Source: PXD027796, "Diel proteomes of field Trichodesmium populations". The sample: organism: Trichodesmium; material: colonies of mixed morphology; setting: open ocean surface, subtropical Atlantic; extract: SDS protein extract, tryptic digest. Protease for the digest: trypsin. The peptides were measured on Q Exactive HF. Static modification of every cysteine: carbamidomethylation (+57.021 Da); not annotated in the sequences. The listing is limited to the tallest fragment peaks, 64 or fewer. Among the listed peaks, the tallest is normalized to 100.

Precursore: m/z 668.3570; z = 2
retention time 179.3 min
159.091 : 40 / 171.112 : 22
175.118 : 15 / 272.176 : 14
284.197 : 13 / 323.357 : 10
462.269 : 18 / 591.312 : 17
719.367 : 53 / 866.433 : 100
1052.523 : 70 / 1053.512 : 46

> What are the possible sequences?
1) GILWFQESSLR (99%)

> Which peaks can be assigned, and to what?
866.433 y7, 1052.523 y8, 719.367 y6, 159.091 Imm-W, 171.112 b2, 462.269 y4, 591.312 y5, 175.118 y1, 284.197 b3

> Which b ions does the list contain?
b2 and b3.

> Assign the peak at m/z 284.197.
The peak at m/z 284.197 belongs to b3, i.e. the first 3 residues (GIL), charge 1+.

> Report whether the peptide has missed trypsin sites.
It has none.

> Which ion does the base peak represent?
Ion y7 is the peak at m/z 866.433: the last 7 residues (FQESSLR), charge 1+.